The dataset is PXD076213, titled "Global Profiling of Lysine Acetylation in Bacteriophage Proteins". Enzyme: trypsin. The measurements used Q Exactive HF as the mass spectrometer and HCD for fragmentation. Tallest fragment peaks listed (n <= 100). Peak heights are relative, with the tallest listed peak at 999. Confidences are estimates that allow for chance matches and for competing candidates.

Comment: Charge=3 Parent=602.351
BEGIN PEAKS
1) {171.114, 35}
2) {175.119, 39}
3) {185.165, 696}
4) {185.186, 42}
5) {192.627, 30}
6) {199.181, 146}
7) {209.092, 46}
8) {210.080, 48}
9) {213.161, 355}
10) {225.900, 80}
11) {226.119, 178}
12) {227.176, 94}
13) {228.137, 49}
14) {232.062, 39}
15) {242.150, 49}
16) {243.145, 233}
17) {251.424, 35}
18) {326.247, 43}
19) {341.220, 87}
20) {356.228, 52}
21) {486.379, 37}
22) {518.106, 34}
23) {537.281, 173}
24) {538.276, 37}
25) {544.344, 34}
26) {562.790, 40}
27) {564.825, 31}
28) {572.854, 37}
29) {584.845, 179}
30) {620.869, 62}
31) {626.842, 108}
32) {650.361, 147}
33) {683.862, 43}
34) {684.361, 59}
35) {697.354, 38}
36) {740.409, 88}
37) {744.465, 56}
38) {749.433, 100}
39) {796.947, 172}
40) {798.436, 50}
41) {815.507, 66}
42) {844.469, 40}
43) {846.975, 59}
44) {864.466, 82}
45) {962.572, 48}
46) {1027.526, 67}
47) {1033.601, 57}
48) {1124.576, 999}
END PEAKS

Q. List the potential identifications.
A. {"IVILNKPYDVLSQFR": "99%"}

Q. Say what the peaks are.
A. 1124.576 -> y9 | 185.165 -> a2 | 213.161 -> b2 | 243.145 -> internal NK | 537.281 -> y4 | 796.947 -> y13(2+) | 650.361 -> y5 | 199.181 -> internal IL-CO | 626.842 -> y10(2+) | 749.433 -> y6 | 227.176 -> internal IL | 740.409 -> y12(2+) | 341.220 -> internal ILN | 864.466 -> y7 | 1027.526 -> y8 | 684.361 -> y11(2+) 13C | 356.228 -> internal LNK | 228.137 -> internal LN | 326.247 -> b3 | 683.862 -> y11(2+) | 562.790 -> y9(2+) | 175.119 -> y1
Further peaks fit a co-eluting peptide: GIAFATVINGLK (2+), giving 171.114 -> b2 | 242.150 -> b3 | 544.344 -> y5 | 744.465 -> y7 | 815.507 -> y8 | 962.572 -> y9